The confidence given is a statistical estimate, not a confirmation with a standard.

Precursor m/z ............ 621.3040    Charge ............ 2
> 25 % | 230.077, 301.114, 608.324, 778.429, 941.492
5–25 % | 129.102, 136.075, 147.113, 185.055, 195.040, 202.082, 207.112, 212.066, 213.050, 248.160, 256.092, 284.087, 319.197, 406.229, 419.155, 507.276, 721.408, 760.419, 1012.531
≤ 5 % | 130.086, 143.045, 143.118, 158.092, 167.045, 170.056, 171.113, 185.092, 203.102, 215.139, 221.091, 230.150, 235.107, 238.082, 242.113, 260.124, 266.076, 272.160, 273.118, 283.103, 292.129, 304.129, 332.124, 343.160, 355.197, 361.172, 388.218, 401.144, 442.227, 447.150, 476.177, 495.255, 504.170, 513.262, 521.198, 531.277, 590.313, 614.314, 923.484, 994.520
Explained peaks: 129.102 [y1-H2O+] | 130.086 [y1-NH3+] | 136.075 [imm. Y] | 143.118 [internal GI-CO] | 147.113 [y1+] | 171.113 [internal GI] | 185.092 [internal TT-H2O] | 202.082 [a2+] | 203.102 [internal TT] | 207.112 [internal AY-CO] | 212.066 [b2-H2O+] | 213.050 [b2-NH3+] | 215.139 [internal IT] | 221.091 [internal YG] | 230.077 [b2+] | 230.150 [y2-H2O+] | 235.107 [internal AY] | 242.113 [internal TSA-H2O] | 248.160 [y2+] | 260.124 [internal TSA] | 272.160 [internal GIT] | 273.118 [a3+] | 283.103 [b3-H2O+] | 284.087 [b3-NH3+] | 292.129 [internal AYG] | 301.114 [b3+] | 319.197 [y3+] | 361.172 [internal TTSA] | 388.218 [y4-H2O+] | 406.229 [y4+] | 447.150 [b4-NH3+] | 504.170 [b5-NH3+] | 507.276 [y5+] | 521.198 [b5+] | 590.313 [y6-H2O+] | 608.324 [y6+] | 721.408 [y7+] | 760.419 [y8-H2O+] | 778.429 [y8+] | 923.484 [y9-H2O+] | 941.492 [y9+] | 994.520 [y10-H2O+] | 1012.531 [y10+]
Rank 1: DNAYGITTSATK
Estimated probability: 99%
Modifications: none
Chemical formula: C52H84N14O21
Error: -0.1 ppm
Intensity explained: 86%
Backbone bonds with an ion: 10 of 11
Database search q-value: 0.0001
Protein's organism: Marchantia polymorpha

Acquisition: Sampled organism(s): Marchantia polymorpha. Cleaved with trypsin. The instrument in this experiment was Orbitrap Exploris 480; ions were fragmented by HCD.